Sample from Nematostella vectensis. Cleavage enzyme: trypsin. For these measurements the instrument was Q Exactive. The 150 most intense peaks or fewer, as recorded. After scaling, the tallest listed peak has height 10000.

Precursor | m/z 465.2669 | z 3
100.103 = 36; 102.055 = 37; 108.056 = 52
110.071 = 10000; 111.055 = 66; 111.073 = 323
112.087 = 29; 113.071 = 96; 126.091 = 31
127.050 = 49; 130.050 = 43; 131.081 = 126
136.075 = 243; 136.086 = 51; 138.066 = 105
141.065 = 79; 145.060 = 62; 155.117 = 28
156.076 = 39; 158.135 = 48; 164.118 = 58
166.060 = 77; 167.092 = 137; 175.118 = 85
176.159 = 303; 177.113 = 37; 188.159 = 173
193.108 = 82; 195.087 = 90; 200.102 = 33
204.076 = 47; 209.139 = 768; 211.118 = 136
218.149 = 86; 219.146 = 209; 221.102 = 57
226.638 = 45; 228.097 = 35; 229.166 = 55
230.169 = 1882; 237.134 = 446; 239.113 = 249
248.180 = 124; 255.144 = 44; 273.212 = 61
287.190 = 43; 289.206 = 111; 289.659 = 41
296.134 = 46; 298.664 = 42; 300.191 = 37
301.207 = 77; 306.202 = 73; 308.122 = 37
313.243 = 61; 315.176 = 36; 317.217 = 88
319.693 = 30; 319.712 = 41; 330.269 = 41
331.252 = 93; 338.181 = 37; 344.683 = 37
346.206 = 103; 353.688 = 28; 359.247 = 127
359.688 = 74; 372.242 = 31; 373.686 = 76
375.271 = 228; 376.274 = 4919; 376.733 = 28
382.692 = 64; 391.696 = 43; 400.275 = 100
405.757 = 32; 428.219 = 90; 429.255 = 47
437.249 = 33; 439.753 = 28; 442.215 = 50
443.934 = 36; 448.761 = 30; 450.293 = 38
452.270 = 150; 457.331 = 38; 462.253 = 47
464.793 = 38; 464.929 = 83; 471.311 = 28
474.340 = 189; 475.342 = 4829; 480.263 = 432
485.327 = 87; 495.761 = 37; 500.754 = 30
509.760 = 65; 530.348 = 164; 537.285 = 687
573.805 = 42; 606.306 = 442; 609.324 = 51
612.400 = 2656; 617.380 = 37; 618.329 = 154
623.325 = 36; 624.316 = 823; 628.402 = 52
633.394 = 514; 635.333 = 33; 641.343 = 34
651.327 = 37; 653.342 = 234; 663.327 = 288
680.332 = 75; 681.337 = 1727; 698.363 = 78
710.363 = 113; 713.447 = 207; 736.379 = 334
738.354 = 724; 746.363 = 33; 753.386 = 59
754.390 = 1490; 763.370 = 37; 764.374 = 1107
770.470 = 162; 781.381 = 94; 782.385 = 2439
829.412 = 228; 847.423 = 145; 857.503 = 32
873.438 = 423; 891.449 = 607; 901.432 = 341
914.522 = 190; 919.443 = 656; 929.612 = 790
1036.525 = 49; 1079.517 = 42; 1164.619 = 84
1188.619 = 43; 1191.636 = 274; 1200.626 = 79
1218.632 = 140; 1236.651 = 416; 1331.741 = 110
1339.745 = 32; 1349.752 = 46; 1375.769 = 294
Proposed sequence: (+229.16)-SYGSGTHVK(+229.16) (near certain, 99%)
Theoretical neutral mass: 1392.7767 Da; Precursor error: +1.5 ppm; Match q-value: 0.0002
Ion assignments: 110.071 [immonium H]; 111.073 [immonium H 13C]; 127.050 [internal-GS-H2O]; 136.075 [immonium Y]; 145.060 [internal-GS]; 209.139 [internal-HV-CO]; 211.118 [internal-TH-CO]; 221.102 [internal-TH-H2O]; 230.169 [cleaved tag]; 237.134 [internal-HV]; 239.113 [internal-TH]; 289.206 [a1]; 296.134 [internal-GTH]; 308.122 [internal-YGS]; 338.181 [internal-THV]; 359.247 [y1-NH3]; 376.274 [y1]; 376.733 [y5-H2O++]; 429.255 [y6++]; 448.761 [y7-H2O++]; 452.270 [a2]; 457.331 [y2-H2O]; 462.253 [b2-H2O]; 475.342 [y2]; 480.263 [b2]; 500.754 [b8-H2O++]; 509.760 [b8++]; 537.285 [b3]; 606.306 [b4-H2O]; 612.400 [y3]; 624.316 [b4]; 653.342 [a5]; 663.327 [b5-H2O]; 681.337 [b5]; 713.447 [y4]; 754.390 [a6]; 764.374 [b6-H2O]; 770.470 [y5]; 782.385 [b6]; 857.503 [y6]; 891.449 [a7]; 901.432 [b7-H2O]; 914.522 [y7]; 919.443 [b7]